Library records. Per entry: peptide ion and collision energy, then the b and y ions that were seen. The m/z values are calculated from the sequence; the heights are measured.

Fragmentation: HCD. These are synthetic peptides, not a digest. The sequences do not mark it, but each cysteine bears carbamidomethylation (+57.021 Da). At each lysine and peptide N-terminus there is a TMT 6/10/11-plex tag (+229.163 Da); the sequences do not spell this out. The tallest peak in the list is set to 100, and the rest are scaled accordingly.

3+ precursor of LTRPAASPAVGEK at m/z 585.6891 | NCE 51
300.705 12 = b3++
343.254 88 = b1+
349.232 4 = b4++
376.276 73 = y1+
384.750 13 = b5++
420.269 10 = b6++
444.302 48 = b2+
463.785 15 = b7++
505.318 21 = y2+
512.311 15 = b8++
547.830 13 = b9++
562.340 100 = y3+
600.403 13 = b3+
661.408 38 = y4+
697.456 4 = b4+
732.445 23 = y5+
768.493 8 = b5+
829.498 13 = y6+
839.530 8 = b6+
916.530 4 = y7+
926.562 10 = b7+
1023.615 6 = b8+
1094.652 8 = b9+

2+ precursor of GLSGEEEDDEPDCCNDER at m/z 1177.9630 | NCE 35
175.119 29 = y1+
287.192 27 = b1+
304.162 100 = y2+
400.276 29 = b2+
419.188 5 = y3+
487.308 18 = b3+
533.231 5 = y4+
544.329 9 = b4+
673.372 27 = b5+
693.262 5 = y5+
802.414 20 = b6+
853.293 88 = y6+
931.457 20 = b7+
968.320 5 = y7+
1046.484 39 = b8+
1065.372 62 = y8+
1161.511 86 = b9+
1194.415 56 = y9+
1290.553 50 = b10+
1309.442 33 = y10+
1424.469 8 = y11+
1502.633 29 = b12+
1553.511 6 = y12+
1682.554 4 = y13+

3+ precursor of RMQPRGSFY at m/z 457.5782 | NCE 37
182.081 100 = y1+
193.639 26 = b1++
259.160 5 = b2++
323.189 16 = b3++
329.150 13 = y2+
371.715 5 = b4++
386.271 8 = b1+
449.766 5 = b5++
478.276 11 = b6++
517.312 26 = b2+
521.793 16 = b7++
595.327 11 = b8++
645.370 11 = b3+
726.357 29 = y6+
742.423 5 = b4+
854.416 11 = y7+
985.456 16 = y8+

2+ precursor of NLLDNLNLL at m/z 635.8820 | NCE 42
132.102 3 = y1+
245.186 9 = y2+
344.213 32 = b1+
457.297 74 = b2+
570.381 36 = b3+
685.408 89 = b4+
799.451 100 = b5+
912.535 14 = b6+
1026.578 9 = b7+

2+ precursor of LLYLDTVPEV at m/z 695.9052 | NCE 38
118.086 2 = y1+
247.129 10 = y2+
343.254 28 = b1+
344.182 100 = y3+
456.338 41 = b2+
619.402 47 = b3+
732.486 19 = b4+
847.513 78 = b5+
948.560 49 = b6+
1047.629 9 = b7+

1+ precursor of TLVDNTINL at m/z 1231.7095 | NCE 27
246.145 1 = y2+
331.218 12 = b1+
444.302 28 = b2+
543.370 47 = b3+
658.397 100 = b4+
772.440 30 = b5+
873.488 67 = b6+
901.499 3 = y8+
986.572 83 = b7+
1100.615 50 = b8+

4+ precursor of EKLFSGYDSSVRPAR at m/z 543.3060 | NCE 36
172.108 1 = y3++
175.119 14 = y1+
250.159 1 = y4++
299.693 2 = y5++
343.209 18 = y3+
358.739 6 = b2++
359.213 3 = b1+
386.725 100 = y7++
415.281 10 = b3++
444.238 2 = y8++
488.815 10 = b4++
532.331 10 = b5++
554.281 3 = y10++
560.842 25 = b6++
597.797 8 = y11++
604.670 7 = y14+++
610.005 3 = b12+++
642.374 11 = b7++
666.035 10 = b14+++
699.887 70 = b8++
727.873 4 = y13++
743.403 5 = b9++
772.442 2 = y7+
786.919 5 = b10++
836.453 2 = b11++
906.502 2 = y14++

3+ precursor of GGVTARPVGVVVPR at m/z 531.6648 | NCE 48
175.119 100 = y1+
186.124 9 = y3++
272.172 97 = y2+
285.192 3 = y5++
287.192 15 = b1+
344.213 63 = b2+
371.240 18 = y3+
386.237 24 = b6++
434.764 4 = b7++
443.282 87 = b3+
470.309 34 = y4+
484.298 4 = b8++
489.814 1 = y9++
512.809 60 = b9++
525.333 3 = y10++
544.329 76 = b4+
562.343 45 = b10++
569.377 9 = y5+
575.856 4 = y11++
611.877 16 = b11++
615.366 25 = b5+
626.398 55 = y6+
653.901 1 = y13++
661.411 1 = b12++
709.938 1 = b13++
725.467 18 = y7+
822.520 63 = y8+
1024.610 4 = b9+
1123.678 3 = b10+

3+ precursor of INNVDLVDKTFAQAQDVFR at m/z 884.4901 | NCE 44
175.119 89 = y1+
322.187 19 = y2+
343.254 65 = b1+
421.256 100 = y3+
457.297 42 = b2+
536.283 12 = y4+
571.340 64 = b3+
664.341 7 = y5+
670.409 15 = b4+
735.378 14 = y6+
770.428 10 = y11++
785.435 97 = b5+
785.964 5 = b10++
859.498 7 = b11++
863.437 9 = y7+
898.520 22 = b6+
934.474 16 = y8+
997.588 9 = b7+
1081.542 16 = y9+
1112.615 21 = b8+
1182.590 11 = y10+
1539.848 4 = y11+

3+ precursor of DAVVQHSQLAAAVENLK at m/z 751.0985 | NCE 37
345.197 9 = b1+
376.276 48 = y1+
416.234 15 = b2+
440.248 42 = b6++
483.764 63 = b7++
489.360 22 = y2+
515.303 45 = b3+
547.793 83 = b8++
603.403 35 = y3+
604.335 53 = b9++
614.371 53 = b4+
639.854 43 = b10++
675.372 25 = b11++
710.891 11 = b12++
732.445 45 = y4+
742.430 100 = b5+
755.433 1 = y12++
760.425 2 = b13++
824.946 1 = b14++
831.514 33 = y5+
879.489 10 = b6+
902.551 34 = y6+
938.510 1 = b16++
966.521 5 = b7+
973.588 33 = y7+
1044.625 29 = y8+
1094.579 1 = b8+
1157.709 11 = y9+
1285.768 5 = y10+
1372.800 4 = y11+

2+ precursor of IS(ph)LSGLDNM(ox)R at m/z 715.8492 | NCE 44
175.119 100 = y1+
322.154 2 = y2+
343.254 69 = b1+
436.197 7 = y3+
510.253 4 = b2+
767.390 2 = b5+
880.474 1 = b6+
995.501 2 = b7+

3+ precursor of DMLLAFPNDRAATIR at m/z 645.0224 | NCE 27
175.119 55 = y1+
344.217 100 = y6++
345.197 18 = b1+
476.238 9 = b2+
531.325 9 = y5+
589.322 18 = b3+
616.331 9 = y11++
672.873 9 = y12++
702.406 18 = b4+
773.443 36 = b5+
794.935 9 = y14++
823.432 9 = b13++
879.974 18 = b14++
920.511 9 = b6+

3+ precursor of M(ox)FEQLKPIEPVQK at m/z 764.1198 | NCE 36
350.731 3 = y4++
376.276 38 = y1+
377.206 7 = b1+
504.334 28 = y2+
520.321 3 = y7++
603.403 7 = y3+
626.362 31 = b6++
698.950 21 = y8++
700.456 100 = y4+
781.375 3 = b4+
795.952 17 = b9++
819.521 7 = y10++
829.498 28 = y5+
884.043 3 = y11++
894.459 3 = b5+
942.582 7 = y6+
957.577 17 = y12++
1039.635 90 = y7+

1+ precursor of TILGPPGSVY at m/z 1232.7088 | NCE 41
182.081 1 = y1+
281.150 1 = y2+
331.218 100 = b1+
444.302 68 = b2+
522.256 7 = y5+
557.386 29 = b3+
614.407 24 = b4+
619.309 14 = y6+
711.460 1 = b5+
865.534 1 = b7+